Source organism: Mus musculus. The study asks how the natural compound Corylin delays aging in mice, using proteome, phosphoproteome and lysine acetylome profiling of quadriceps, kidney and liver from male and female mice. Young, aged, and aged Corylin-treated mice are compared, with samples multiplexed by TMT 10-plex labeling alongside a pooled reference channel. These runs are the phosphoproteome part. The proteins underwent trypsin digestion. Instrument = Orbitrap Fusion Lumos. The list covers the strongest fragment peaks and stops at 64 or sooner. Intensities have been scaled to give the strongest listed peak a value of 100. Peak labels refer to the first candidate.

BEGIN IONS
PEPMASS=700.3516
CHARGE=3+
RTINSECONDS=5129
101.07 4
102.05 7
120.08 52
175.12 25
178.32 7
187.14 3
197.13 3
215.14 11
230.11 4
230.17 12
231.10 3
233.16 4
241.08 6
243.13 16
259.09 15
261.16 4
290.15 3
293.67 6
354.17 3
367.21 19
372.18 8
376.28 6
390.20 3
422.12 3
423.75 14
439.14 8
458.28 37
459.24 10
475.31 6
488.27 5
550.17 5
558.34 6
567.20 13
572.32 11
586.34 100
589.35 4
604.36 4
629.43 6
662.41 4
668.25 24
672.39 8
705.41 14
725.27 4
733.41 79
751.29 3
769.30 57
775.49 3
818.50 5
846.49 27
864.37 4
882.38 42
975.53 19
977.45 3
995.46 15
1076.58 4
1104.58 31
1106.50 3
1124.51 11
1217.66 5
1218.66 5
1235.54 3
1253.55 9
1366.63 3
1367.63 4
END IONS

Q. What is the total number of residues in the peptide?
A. It has 14 residues.

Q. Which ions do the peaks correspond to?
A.
y1 +R	175.12
y2 +D	290.15
y3 +C(+45.99)	439.14
y4 +Q	567.20
y5 +T	668.25
y6 +T	769.30
y7 +L	882.38
y8 +L	995.46
y9 +E	1124.51
y10 +E	1253.55
y11 +L	1366.63
b1 +(+229.16)-K(+100.02)	458.28
b2 +Q	586.34
b2²⁺	293.67
b3 +F	733.41
b3²⁺	367.21
b4 +L	846.49
b4²⁺	423.75
b5 +E	975.53
b5²⁺	488.27
b6 +E	1104.58
b7 +L	1217.66
y3-NH3	422.12
y4-NH3	550.17
y6-H2O	751.29
y7-H2O	864.37
y8-H2O	977.45
y9-H2O	1106.50
y10-H2O	1235.54
a2	558.34
a3	705.41
a4	818.50
a6	1076.58
LT-CO internal	187.14
LT-H2O internal	197.13
LT internal	215.14
TQ internal	230.11
EE-CO internal	231.10
FL-CO internal	233.16
EE-H2O internal	241.08
LE internal	243.13
EE internal	259.09
FL internal	261.16
LEE-H2O internal	354.17
LEE internal	372.18
FLE internal	390.20
imm(Q)	101.07
imm(E)	102.05
imm(F)	120.08
tag ion	230.17
b7 iso1	1218.66
y11 iso1	1367.63

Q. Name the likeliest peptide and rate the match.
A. (+229.16)-K(+100.02)QFLEELLTTQC(+45.99)DR (prob. 90%)

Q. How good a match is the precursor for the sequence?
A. The calculated m/z is 700.3499, so the error is +2.5 ppm.

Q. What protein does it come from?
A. Myosin regulatory light chain 11 (Myl11, P97457), residues 117 to 130; number of other genes with the same peptide: 1.

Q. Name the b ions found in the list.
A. b1, b2, b3, b4, b5, b6 and b7.